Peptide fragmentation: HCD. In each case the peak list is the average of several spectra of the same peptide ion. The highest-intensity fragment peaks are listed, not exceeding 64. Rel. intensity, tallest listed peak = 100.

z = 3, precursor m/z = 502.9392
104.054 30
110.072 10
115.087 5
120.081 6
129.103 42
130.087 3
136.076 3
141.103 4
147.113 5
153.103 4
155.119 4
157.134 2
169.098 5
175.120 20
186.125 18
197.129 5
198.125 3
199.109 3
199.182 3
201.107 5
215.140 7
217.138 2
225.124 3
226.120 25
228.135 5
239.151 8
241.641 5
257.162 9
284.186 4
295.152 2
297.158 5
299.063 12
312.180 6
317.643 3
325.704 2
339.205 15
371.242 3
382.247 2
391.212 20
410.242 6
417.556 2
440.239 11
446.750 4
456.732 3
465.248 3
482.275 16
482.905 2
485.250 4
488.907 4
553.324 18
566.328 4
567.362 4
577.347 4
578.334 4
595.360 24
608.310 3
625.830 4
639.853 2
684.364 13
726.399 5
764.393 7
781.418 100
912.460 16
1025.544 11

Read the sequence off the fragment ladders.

The precursor at m/z 502.9392 with charge 3+ has a neutral mass of 1505.796 Da.

y series, read from the C-terminus, beginning at water plus a proton (19.018):
y1 175.120: +156.102 = R
y2 312.180: +137.060 = H
y3 440.239: +128.059 = Q
y4 553.324: +113.085 = L/I
y5 684.364: +131.040 = M
y6 781.418: +97.054 = P
y7 912.460: +131.042 = M
y8 1025.544: +113.084 = L/I
From the last y ion to the intact peptide (MH+): 481.26 = unidentified residues

b ladder as read from the N-terminus, with a proton (1.007) as the base:
b2 186.125: +185.118 = possibly G + K
b3 257.162: +71.037 = A
b5 482.275: +225.113 = possibly P + Q
b6 595.360: +113.085 = L/I
b7 726.399: +131.039 = M

These singly charged ions give only part of the sequence: (185.118 Da)A(225.113 Da)LMPMLQHR. Leu and Ile weigh the same, so both are written L.

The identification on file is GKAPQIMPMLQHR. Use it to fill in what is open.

Gap 185.118 -> GK (185.116)
Gap 225.113 -> PQ (225.111)
Its calculated mass is 1505.796 Da, and the precursor gives 1505.796.

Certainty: 99%
Fragment annotation: M immonium = 104.054; H immonium = 110.072; b(3)-H2O 2+ = 120.081; b(2)-NH3 = 169.098; y(1) = 175.120; b(2) = 186.125; internal-PQ-CO = 198.125; internal-PQ = 226.120; b(3)-H2O = 239.151; b(5) 2+ = 241.641; b(3) = 257.162; y(2)-NH3 = 295.152; internal-APQ = 297.158; y(2) = 312.180; internal-PQI = 339.205; y(6) 2+ = 391.212; internal-APQI = 410.242; y(10) 3+ = 417.556; y(3) = 440.239; y(7) 2+ = 456.732; b(5)-NH3 = 465.248; b(5) = 482.275; y(4) = 553.324; a(6) = 567.362; b(6)-H2O = 577.347; b(6)-NH3 = 578.334; b(6) = 595.360; y(10) 2+ = 625.830; y(5) = 684.364; b(7) = 726.399; y(6)-NH3 = 764.393; y(6) = 781.418; y(7) = 912.460; y(8) = 1025.544